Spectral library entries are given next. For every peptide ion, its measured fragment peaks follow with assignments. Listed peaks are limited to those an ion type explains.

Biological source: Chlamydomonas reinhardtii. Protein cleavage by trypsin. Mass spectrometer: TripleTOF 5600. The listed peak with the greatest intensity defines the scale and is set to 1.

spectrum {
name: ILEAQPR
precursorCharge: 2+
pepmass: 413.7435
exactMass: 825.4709
ProductMz rel_int   assignment
199.180   0.390     a2
227.174   0.268     b2
255.145   0.135     y2-NH3
272.173   0.057     y2
300.664   0.019     y5(2+)
329.147   0.019     int(EAQ)
356.221   0.019     b3
357.206   0.038     y6(2+)
383.210   0.019     y3-NH3
471.270   0.325     y4
582.300   0.038     y5-H2O
600.314   1.000     y5
713.396   0.562     y6
}
Estimated probability: 0.85

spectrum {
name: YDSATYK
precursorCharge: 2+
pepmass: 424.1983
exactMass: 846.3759
ProductMz rel_int   assignment
129.102   0.330     y1-H2O
136.074   1.000     imm. Y
251.105   0.110     a2
279.098   0.330     b2
310.173   0.330     y2
375.150   0.110     int(DSAT)
411.226   0.220     y3
415.187   0.110     precursor-H2O(2+)
569.288   0.890     y5
666.310   0.110     y6-H2O
684.324   1.000     y6
}
Estimated probability: 0.90